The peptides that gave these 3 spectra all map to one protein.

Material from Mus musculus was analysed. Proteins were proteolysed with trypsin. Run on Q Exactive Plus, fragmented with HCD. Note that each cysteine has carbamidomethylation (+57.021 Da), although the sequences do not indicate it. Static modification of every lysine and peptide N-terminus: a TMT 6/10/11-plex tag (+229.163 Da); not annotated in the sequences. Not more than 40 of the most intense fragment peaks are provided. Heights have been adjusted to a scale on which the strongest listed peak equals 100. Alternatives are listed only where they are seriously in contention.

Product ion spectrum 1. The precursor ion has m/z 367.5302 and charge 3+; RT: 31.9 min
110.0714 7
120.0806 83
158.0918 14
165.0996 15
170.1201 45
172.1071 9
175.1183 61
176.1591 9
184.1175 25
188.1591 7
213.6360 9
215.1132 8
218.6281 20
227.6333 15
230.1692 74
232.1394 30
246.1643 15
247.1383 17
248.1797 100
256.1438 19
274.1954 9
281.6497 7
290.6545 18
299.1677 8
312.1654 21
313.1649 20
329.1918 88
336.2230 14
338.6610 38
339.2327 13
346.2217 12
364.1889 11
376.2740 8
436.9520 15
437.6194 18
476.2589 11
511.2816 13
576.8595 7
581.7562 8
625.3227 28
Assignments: 175.1183 y1, 232.1394 y2, 329.1918 y3, 165.0996 y3 2+, 476.2589 y4, 184.1175 b1 2+, 227.6333 b2 2+, 511.2816 b3, 256.1438 b3 2+, 625.3227 b4, 313.1649 b4 2+, 158.0918 y1-NH3, 215.1132 y2-NH3, 312.1654 y3-NH3, 218.6281 b2-H2O 2+, 247.1383 b3-H2O 2+, 339.2327 a1, 110.0714 imm. H, 120.0806 imm. F, 230.1692 cleaved tag
ID: HSGNFPGR
Est. probability: 99%
Other contenders: nothing close

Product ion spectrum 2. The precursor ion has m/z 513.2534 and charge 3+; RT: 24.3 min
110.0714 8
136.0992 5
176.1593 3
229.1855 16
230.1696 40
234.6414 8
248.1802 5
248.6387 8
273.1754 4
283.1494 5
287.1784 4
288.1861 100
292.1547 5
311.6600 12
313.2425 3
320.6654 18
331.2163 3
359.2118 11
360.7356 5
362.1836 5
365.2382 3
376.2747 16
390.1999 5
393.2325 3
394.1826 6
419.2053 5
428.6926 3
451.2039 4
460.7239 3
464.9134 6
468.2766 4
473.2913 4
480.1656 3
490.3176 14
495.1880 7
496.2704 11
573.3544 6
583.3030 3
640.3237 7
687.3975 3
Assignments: 376.2747 y1, 490.3176 y2, 359.2118 b1, 496.2704 b2, 248.6387 b2 2+, 583.3030 b3, 292.1547 b3 2+, 640.3237 b4, 320.6654 b4 2+, 394.1826 b5 2+, 451.2039 b6 2+, 473.2913 y2-NH3, 573.3544 y3-CH4SO, 687.3975 y4-CH4SO, 283.1494 b3-H2O 2+, 311.6600 b4-H2O 2+, 331.2163 a1, 468.2766 a2, 110.0714 imm. H, 230.1696 cleaved tag
ID: EHSGM(ox)NM(ox)NK
Est. probability: 99%
Other contenders: nothing close

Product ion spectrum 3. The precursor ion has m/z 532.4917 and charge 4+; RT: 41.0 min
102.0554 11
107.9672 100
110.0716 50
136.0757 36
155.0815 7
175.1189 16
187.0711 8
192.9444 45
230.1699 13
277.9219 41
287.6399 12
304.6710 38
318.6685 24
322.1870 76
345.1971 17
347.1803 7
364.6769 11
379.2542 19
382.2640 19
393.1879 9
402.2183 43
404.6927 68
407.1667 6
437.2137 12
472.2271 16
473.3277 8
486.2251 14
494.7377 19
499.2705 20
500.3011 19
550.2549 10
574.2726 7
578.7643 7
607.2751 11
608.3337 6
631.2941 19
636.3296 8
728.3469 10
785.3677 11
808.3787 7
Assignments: 175.1189 y1, 322.1870 y2, 437.2137 y3, 574.2726 y4, 287.6399 y4 2+, 631.2941 y5, 728.3469 y6, 364.6769 y6 2+, 785.3677 y7, 393.1879 y7 2+, 345.1971 b1, 402.2183 b2, 499.2705 b3, 636.3296 b4, 318.6685 b4 2+, 347.1803 b5 2+, 808.3787 b6, 404.6927 b6 2+, 486.2251 b7 2+, 550.2549 b8 2+, 578.7643 b9 2+, 607.2751 b10 2+, 608.3337 a4, 155.0815 int. GP, 187.0711 int. GE, 407.1667 int. PHGD, 102.0554 imm. E, 110.0716 imm. H, 136.0757 imm. Y, 230.1699 cleaved tag
ID: DGPHGDYQGGEGPGHDFR
Est. probability: 99%
Other contenders: nothing close

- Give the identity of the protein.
  RNA binding motif protein 6 (Rbm6, S4R1W5).

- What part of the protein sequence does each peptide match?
  HSGNFPGR (43-50), DGPHGDYQGGEGPGHDFR (79-96), EHSGMNMNK (304-312).

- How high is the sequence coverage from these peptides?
  The peptides include 35 of the 1118 residues of the protein (3%).